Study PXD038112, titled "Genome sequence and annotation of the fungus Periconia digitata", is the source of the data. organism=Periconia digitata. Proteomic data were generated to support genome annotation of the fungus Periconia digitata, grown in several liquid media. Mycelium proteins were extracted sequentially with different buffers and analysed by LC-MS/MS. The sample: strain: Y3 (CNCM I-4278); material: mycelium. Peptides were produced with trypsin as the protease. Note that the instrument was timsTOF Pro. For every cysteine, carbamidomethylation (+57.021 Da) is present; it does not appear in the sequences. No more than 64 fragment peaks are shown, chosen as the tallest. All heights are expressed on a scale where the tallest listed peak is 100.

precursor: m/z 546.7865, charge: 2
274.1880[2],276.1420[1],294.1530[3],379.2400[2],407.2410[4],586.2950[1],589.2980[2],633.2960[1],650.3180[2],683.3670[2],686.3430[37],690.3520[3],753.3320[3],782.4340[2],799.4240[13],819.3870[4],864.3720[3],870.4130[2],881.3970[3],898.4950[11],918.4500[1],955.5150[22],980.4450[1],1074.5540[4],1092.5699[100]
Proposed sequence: HGVIPADEVR
Assignment confidence: very high, 99%
Calculated mass: 1091.5724 Da
Bonds covered: 8 of 9
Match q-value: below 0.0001
Observed mass: 1091.558 Da
Marked peaks:
274.1880	y2
276.1420	b3-H2O
294.1530	b3
379.2400	a4
407.2410	b4
589.2980	y5
686.3430	y6
690.3520	b7
799.4240	y7
819.3870	b8
898.4950	y8
918.4500	b9
955.5150	y9
1092.5699	prec